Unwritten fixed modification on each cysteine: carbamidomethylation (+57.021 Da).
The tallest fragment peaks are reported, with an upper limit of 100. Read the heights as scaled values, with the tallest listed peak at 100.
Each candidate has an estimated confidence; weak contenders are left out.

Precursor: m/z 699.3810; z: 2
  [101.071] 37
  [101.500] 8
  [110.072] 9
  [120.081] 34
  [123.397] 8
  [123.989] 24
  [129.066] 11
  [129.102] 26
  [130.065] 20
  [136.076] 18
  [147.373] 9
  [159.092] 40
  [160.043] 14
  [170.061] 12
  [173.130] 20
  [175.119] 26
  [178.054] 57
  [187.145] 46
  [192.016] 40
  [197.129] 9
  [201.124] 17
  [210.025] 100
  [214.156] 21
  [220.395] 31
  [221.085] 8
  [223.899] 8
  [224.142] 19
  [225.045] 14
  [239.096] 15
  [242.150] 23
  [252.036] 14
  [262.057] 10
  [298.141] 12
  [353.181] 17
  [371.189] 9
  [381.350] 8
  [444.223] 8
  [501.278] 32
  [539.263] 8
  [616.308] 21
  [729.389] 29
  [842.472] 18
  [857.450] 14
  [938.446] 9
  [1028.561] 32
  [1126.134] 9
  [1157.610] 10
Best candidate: QLQWLIDTPQR (99%)
Modifications: none; Precursor mass error: +0.8 ppm; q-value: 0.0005; Order taken from the database: Q1-L2, T8-Q10
Fragment matches: 175.119: y1; 501.278: y4; 616.308: y5; 729.389: y6; 842.472: y7; 1028.561: y8; 242.150: b2; 224.142: b2-H2O; 353.181: b3-NH3; 539.263: b4-NH3; 101.071: a1; 214.156: a2; 159.092: immonium W

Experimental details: Cleaved with trypsin. Acquired on Orbitrap Fusion. Peaks come from MaxQuant's processed lists, in which most multiply charged fragments are given as 1+.